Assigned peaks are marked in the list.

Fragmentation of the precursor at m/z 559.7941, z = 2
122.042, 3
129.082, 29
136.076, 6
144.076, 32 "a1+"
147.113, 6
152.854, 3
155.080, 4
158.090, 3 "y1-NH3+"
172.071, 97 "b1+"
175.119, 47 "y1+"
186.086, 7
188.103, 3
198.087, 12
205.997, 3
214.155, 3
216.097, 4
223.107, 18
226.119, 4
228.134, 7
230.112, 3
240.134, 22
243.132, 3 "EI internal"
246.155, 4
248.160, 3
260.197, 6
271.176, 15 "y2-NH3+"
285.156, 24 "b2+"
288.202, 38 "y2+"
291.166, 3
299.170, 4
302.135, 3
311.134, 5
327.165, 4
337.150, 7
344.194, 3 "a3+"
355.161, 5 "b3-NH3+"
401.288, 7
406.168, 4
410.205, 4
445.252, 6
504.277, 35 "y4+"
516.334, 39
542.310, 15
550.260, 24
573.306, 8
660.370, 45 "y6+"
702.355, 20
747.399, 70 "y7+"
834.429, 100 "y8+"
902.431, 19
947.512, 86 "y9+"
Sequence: (carb)-QLSSGVSEIR
Reliability: 90%
Alternatives: none
PTMs: carbamylation on the N-terminus; Matched intensity: 65%; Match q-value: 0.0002; Organism: Homo sapiens; Precursor neutral mass: 1117.574 Da; Order taken from the database: G5-V6, S7-E8

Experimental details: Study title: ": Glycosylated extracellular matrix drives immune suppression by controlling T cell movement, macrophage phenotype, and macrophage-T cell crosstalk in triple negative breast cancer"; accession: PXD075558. The sample under study is from Homo sapiens. The proteins underwent trypsin digestion. Recorded on Q Exactive.